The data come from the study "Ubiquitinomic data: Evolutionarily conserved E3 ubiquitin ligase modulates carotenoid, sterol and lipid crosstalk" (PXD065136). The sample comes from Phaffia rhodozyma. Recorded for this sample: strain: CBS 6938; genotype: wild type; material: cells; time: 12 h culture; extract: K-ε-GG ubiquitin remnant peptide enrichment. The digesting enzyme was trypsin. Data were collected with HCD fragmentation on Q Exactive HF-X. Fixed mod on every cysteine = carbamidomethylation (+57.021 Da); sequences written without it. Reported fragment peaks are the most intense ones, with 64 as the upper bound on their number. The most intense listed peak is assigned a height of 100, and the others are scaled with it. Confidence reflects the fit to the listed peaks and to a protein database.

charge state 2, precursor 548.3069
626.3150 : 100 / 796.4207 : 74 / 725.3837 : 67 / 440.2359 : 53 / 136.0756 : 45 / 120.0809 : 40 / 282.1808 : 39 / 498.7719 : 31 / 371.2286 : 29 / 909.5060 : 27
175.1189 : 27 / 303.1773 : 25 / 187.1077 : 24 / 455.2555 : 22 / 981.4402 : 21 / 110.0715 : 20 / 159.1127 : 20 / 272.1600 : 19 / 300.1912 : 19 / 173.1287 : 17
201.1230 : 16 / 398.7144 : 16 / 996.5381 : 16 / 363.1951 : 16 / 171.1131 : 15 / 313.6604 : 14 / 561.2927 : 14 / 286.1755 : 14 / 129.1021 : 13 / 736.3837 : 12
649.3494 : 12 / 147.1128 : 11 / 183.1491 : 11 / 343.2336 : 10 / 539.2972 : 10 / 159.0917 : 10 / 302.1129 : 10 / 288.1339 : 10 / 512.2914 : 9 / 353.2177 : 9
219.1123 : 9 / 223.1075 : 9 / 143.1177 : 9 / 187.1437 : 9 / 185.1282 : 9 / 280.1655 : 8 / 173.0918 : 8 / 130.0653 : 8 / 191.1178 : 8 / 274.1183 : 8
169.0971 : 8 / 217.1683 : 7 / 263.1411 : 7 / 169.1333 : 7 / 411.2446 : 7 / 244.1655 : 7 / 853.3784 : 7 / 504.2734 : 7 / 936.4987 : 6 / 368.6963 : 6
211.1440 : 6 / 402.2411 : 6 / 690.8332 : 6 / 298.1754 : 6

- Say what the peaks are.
  y1 +R = 175.1189, y3 +GA = 303.1773, y4 +H = 440.2359, y5 +W = 626.3150, y5++ = 313.6604, y6 +V = 725.3837, y6++ = 363.1951, y7 +A = 796.4207, y7++ = 398.7144, y8 +L = 909.5060, y8++ = 455.2555, y9 +S = 996.5381, y9++ = 498.7719, b2 +VS = 187.1077, b3 +L = 300.1912, b4 +A = 371.2286, b2-H2O = 169.0971, b3-H2O = 282.1808, b4-H2O = 353.2177, a2 = 159.1127, a4 = 343.2336, precursor-H2O++ = 539.2972, int AV-CO = 143.1177, int AV = 171.1131, int SL-CO = 173.1287, int LA = 185.1282, int SL = 201.1230, int SLA = 272.1600, imm H = 110.0715, imm W = 159.0917

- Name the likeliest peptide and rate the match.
  VSLAVWHGAR
Certainty: almost certain, 99%
Not ruled out: none in contention

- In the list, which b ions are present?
  b2, b3 and b4.

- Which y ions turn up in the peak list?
  y1, y3, y4, y5, y6, y7, y8 and y9.